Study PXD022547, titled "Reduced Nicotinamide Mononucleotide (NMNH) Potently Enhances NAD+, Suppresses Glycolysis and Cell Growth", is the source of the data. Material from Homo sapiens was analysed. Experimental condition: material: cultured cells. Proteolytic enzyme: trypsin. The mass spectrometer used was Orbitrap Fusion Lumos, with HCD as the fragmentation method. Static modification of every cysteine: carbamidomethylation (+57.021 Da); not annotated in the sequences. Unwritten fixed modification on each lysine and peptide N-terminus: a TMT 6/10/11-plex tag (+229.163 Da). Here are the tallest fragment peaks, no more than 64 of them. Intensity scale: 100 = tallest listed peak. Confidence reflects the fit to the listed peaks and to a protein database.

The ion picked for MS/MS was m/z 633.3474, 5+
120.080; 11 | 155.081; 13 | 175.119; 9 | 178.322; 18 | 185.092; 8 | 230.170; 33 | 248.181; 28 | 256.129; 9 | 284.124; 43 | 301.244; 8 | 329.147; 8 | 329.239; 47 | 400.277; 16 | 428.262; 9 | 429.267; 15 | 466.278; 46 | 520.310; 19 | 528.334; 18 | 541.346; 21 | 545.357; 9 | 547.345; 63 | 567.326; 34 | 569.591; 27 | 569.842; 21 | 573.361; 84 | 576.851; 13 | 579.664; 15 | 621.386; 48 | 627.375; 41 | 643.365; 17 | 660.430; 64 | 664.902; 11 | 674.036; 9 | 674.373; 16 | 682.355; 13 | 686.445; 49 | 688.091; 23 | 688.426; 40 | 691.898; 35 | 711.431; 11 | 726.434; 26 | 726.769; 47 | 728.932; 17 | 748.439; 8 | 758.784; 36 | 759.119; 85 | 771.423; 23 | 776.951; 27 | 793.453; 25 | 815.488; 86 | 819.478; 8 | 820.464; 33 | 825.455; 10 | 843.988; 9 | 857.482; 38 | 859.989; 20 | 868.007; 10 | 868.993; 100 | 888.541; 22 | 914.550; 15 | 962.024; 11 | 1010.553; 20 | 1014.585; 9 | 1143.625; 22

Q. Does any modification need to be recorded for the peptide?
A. No, nothing to report.

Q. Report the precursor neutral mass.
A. Subtract 1.00728 from the m/z and multiply the result by 5: 3161.701 Da.

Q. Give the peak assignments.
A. y1 +R at 175.12; y4 +PPP at 466.28; y5 +T at 567.33; y6 +D at 682.36; y7^2 +K at 520.31; y8^2 +L at 576.85; y9^2 +T at 627.38; y10^2 +E at 691.90; y11^2 +L at 748.44; y12^2 +G at 776.95; y13^2 +S at 820.46; y14^2 +P at 868.99; y14^3 at 579.66; y16^2 +GE at 962.02; y17^2 +P at 1010.55; y17^3 at 674.04; b1 +V at 329.24; b3 +PF at 573.36; b4 +L at 686.45; b5 +E at 815.49; b6 +V at 914.55; b8 +ND at 1143.63; y14-18^2 at 859.99; a1 at 301.24; internal PG at 155.08; internal PS at 185.09; internal PGE at 284.12; internal VND at 329.15; imm(F) at 120.08; cleaved tag at 230.17; y17^3 13C at 674.37

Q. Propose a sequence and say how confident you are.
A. VPFLEVNDPGEPSGLETLKDTPPPR
Certainty: 0.99
Not ruled out: n/a

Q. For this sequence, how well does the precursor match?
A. Compared with the calculated m/z (633.3476), the error amounts to -0.3 ppm.

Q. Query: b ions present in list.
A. b1, b3, b4, b5, b6 and b8.

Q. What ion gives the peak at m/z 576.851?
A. The ion y8^2 accounts for m/z 576.851: the last 8 residues (LKDTPPPR), charge 2+.